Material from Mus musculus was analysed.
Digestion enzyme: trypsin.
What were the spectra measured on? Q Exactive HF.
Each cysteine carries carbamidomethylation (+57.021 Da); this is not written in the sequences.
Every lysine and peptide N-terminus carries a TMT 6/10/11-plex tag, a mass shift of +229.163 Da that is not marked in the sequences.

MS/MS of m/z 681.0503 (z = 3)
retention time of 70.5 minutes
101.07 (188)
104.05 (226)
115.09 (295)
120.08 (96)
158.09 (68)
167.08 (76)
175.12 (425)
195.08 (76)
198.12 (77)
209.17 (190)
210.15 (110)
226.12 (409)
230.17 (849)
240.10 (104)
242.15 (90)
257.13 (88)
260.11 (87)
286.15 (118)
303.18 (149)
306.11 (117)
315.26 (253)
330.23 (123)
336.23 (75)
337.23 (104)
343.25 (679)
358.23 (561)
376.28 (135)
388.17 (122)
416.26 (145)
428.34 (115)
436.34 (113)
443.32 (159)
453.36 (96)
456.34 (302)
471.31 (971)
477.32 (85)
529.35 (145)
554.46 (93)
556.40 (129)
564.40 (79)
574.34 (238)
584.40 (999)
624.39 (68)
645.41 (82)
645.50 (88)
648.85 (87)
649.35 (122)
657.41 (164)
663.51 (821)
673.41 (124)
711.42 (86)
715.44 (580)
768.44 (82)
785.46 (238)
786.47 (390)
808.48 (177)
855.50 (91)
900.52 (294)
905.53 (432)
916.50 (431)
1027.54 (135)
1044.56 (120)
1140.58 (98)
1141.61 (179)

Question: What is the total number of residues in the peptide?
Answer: 15 amino acid residues.

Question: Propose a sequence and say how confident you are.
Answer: QLIMANPQMQQLIQR (prob. 99%)

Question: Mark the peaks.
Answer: [(101.07, "imm(Q)"), (104.05, "imm(M)"), (158.09, "y1-NH3"), (175.12, "y1"), (198.12, "internal-PQ-CO"), (226.12, "internal-PQ"), (230.17, "tag ion"), (242.15, "internal-QL"), (257.13, "internal-QQ"), (260.11, "internal-QM"), (286.15, "y2-NH3"), (303.18, "y2"), (330.23, "a1"), (358.23, "b1"), (388.17, "internal-QMQ"), (416.26, "y3"), (443.32, "a2"), (471.31, "b2"), (529.35, "y4"), (556.40, "a3"), (584.40, "b3"), (657.41, "y5"), (715.44, "b4"), (768.44, "y6-NH3"), (785.46, "y6"), (786.47, "b5"), (900.52, "b6"), (916.50, "y7"), (1027.54, "y8-NH3"), (1044.56, "y8"), (1141.61, "y9")]

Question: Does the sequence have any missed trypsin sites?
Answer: None were missed.

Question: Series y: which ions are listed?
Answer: y1, y2, y3, y4, y5, y6, y7, y8 and y9.

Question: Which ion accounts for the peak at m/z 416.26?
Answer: Ion: y3. m/z: 416.26. Corresponds to the last 3 residues (IQR), charge 1+.

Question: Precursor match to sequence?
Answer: The mass error is +5.7 ppm, as the calculated m/z is 681.0465.